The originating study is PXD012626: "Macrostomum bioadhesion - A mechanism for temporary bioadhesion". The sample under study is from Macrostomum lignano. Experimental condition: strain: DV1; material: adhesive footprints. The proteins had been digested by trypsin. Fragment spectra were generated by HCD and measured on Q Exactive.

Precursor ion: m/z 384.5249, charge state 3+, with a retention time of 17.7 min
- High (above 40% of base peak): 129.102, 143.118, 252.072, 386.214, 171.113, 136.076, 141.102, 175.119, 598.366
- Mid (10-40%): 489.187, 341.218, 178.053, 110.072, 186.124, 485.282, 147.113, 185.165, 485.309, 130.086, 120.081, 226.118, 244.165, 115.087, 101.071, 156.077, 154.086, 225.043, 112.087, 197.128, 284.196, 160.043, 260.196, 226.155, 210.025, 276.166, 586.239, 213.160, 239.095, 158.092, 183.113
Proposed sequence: [+57.0215]-RC[+57.0215]DPPQPPK
P(correct): 0.60
Alternative assignments: RC[+57.0215]D[+57.0215]PPQPPK, 0.10
The peaks do not settle the modification site.
Assigned peaks for the first candidate:
147.113: y(1) +K
244.165: y(2) +P
341.218: y(3) +P
171.113: y(3) 2+
489.187: b(3) +[+57.0215]-RC[+57.0215]D
586.239: b(4) +P
129.102: y(1)-H2O
130.086: y(1)-NH3
226.155: y(2)-H2O
101.071: imm Q
112.087: imm R-NH3